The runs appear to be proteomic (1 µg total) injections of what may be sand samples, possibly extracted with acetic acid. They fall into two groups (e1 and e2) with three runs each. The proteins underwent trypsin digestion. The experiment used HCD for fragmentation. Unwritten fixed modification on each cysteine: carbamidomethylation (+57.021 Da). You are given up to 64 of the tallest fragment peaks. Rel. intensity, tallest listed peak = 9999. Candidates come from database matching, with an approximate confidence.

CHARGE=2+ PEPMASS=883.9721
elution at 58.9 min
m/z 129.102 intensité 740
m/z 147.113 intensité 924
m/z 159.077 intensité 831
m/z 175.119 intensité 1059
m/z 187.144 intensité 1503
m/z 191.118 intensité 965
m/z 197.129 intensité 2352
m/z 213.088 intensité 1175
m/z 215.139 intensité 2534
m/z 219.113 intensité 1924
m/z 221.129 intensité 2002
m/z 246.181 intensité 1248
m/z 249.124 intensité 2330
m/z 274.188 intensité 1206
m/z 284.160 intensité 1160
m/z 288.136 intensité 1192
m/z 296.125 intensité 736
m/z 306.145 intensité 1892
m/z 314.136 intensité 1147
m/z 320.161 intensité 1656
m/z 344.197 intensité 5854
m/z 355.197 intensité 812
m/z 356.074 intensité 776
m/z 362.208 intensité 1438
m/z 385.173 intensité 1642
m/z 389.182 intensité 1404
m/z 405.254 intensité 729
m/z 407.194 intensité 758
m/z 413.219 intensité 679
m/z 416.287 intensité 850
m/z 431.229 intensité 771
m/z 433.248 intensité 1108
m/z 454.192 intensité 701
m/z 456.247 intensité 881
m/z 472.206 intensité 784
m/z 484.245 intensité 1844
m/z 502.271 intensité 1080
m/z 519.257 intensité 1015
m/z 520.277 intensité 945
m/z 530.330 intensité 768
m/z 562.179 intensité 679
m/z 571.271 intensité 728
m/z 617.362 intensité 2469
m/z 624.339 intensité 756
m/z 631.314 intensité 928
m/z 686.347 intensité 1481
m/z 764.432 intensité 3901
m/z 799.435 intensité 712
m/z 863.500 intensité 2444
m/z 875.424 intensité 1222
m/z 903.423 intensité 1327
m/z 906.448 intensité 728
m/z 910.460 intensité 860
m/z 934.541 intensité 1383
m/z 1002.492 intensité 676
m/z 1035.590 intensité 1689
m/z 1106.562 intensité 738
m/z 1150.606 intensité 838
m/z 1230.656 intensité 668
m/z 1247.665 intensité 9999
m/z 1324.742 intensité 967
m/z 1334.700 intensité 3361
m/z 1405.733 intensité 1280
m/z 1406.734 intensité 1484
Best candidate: LTFASPDTAVFSNAVVK
ID confidence: near certain
Not ruled out: n/a
Mods: none; Chemical formula: C81H127N19O25; Theoretical neutral mass: 1765.9251 Da; Mass error: +2.6 ppm; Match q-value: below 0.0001; Measured neutral mass: 1765.930 Da; Order taken from the database: L1-T2, A14-V15
Explained peaks:
m/z 129.102 intensité 740 <y1-H2O>
m/z 147.113 intensité 924 <y1>
m/z 159.077 intensité 831 <int(AS)>
m/z 175.119 intensité 1059 <?>
m/z 187.144 intensité 1503 <a2>
m/z 191.118 intensité 965 <int(FA-CO)>
m/z 197.129 intensité 2352 <b2-H2O>
m/z 213.088 intensité 1175 <int(PD)>
m/z 215.139 intensité 2534 <b2>
m/z 219.113 intensité 1924 <int(FA)>
m/z 221.129 intensité 2002 <int(TF-CO)>
m/z 246.181 intensité 1248 <y2>
m/z 249.124 intensité 2330 <int(TF)>
m/z 274.188 intensité 1206 <?>
m/z 284.160 intensité 1160 <?>
m/z 288.136 intensité 1192 <int(FAS-H2O)>
m/z 296.125 intensité 736 <int(PDT-H2O)>
m/z 306.145 intensité 1892 <int(FAS)>
m/z 314.136 intensité 1147 <int(PDT)>
m/z 320.161 intensité 1656 <int(TFA)>
m/z 344.197 intensité 5854 <b3-H2O>
m/z 355.197 intensité 812 <?>
m/z 356.074 intensité 776 <?>
m/z 362.208 intensité 1438 <b3>
m/z 385.173 intensité 1642 <int(PDTA)>
m/z 389.182 intensité 1404 <?>
m/z 405.254 intensité 729 <?>
m/z 407.194 intensité 758 <int(TFAS)>
m/z 413.219 intensité 679 <?>
m/z 416.287 intensité 850 <y4>
m/z 431.229 intensité 771 <?>
m/z 433.248 intensité 1108 <b4>
m/z 454.192 intensité 701 <?>
m/z 456.247 intensité 881 <?>
m/z 472.206 intensité 784 <?>
m/z 484.245 intensité 1844 <int(PDTAV)>
m/z 502.271 intensité 1080 <b5-H2O>
m/z 519.257 intensité 1015 <?>
m/z 520.277 intensité 945 <b5>
m/z 530.330 intensité 768 <y5>
m/z 562.179 intensité 679 <?>
m/z 571.271 intensité 728 <?>
m/z 617.362 intensité 2469 <y6>
m/z 624.339 intensité 756 <y12^2>
m/z 631.314 intensité 928 <int(PDTAVF)>
m/z 686.347 intensité 1481 <?>
m/z 764.432 intensité 3901 <y7>
m/z 799.435 intensité 712 <?>
m/z 863.500 intensité 2444 <y8>
m/z 875.424 intensité 1222 <?>
m/z 903.423 intensité 1327 <?>
m/z 906.448 intensité 728 <?>
m/z 910.460 intensité 860 <?>
m/z 934.541 intensité 1383 <y9>
m/z 1002.492 intensité 676 <?>
m/z 1035.590 intensité 1689 <y10>
m/z 1106.562 intensité 738 <?>
m/z 1150.606 intensité 838 <y11>
m/z 1230.656 intensité 668 <?>
m/z 1247.665 intensité 9999 <y12>
m/z 1324.742 intensité 967 <?>
m/z 1334.700 intensité 3361 <y13>
m/z 1405.733 intensité 1280 <y14>
m/z 1406.734 intensité 1484 <y14 M+1>